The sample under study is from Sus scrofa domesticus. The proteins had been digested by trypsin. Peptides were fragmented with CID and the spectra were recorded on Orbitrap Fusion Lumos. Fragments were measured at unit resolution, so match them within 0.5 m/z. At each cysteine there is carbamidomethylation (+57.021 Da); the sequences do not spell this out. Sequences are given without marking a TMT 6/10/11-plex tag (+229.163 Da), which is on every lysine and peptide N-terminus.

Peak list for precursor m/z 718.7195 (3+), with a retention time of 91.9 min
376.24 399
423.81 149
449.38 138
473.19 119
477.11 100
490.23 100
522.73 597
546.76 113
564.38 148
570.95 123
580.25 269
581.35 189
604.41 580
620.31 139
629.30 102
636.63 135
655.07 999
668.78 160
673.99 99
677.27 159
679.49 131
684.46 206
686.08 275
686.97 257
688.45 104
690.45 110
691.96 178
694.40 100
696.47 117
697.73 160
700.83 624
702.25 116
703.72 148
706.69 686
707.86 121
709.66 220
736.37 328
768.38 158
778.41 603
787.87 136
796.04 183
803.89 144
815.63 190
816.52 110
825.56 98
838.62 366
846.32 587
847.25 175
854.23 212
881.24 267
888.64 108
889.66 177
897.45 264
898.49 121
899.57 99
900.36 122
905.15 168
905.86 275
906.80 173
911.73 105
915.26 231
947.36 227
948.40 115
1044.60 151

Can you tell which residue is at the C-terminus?
Arginine (R)

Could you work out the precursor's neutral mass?
2153.137 Da, which is the difference m/z − 1.00728 multiplied by 3.

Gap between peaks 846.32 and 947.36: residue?
Gap of 101.04 observed, consistent with residue mass 101.05 for threonine (T).

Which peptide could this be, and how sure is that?
AGLLALEFYTPEATSWR
How sure: almost certain

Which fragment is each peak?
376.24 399 unknown
423.81 149 unknown
449.38 138 unknown
473.19 119 unknown
477.11 100 unknown
490.23 100 unknown
522.73 597 b8(2+)
546.76 113 unknown
564.38 148 unknown
570.95 123 unknown
580.25 269 unknown
581.35 189 unknown
604.41 580 b9(2+)
620.31 139 y5
629.30 102 y10(2+)
636.63 135 unknown
655.07 999 b10(2+)
668.78 160 unknown
673.99 99 unknown
677.27 159 unknown
679.49 131 unknown
684.46 206 unknown
686.08 275 unknown
686.97 257 unknown
688.45 104 unknown
690.45 110 unknown
691.96 178 unknown
694.40 100 unknown
696.47 117 unknown
697.73 160 unknown
700.83 624 unknown
702.25 116 unknown
703.72 148 unknown
706.69 686 unknown
707.86 121 unknown
709.66 220 unknown
736.37 328 unknown
768.38 158 b6
778.41 603 unknown
787.87 136 unknown
796.04 183 unknown
803.89 144 unknown
815.63 190 unknown
816.52 110 unknown
825.56 98 unknown
838.62 366 unknown
846.32 587 y7
847.25 175 y7 13C
854.23 212 unknown
881.24 267 unknown
888.64 108 unknown
889.66 177 unknown
897.45 264 b7 or b15(2+)
898.49 121 unknown
899.57 99 unknown
900.36 122 unknown
905.15 168 unknown
905.86 275 unknown
906.80 173 unknown
911.73 105 unknown
915.26 231 unknown
947.36 227 y8
948.40 115 y8 13C
1044.60 151 b8

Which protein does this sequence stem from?
Dipeptidyl peptidase 3 (A0A8D1RQQ5), residues 569 to 585 (shared; other genes: 12).

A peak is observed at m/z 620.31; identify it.
At m/z 620.31 the ion is y5, which denotes the last 5 residues (ATSWR), charge 1+.

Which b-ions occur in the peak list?
b6, b8, b9 and b10.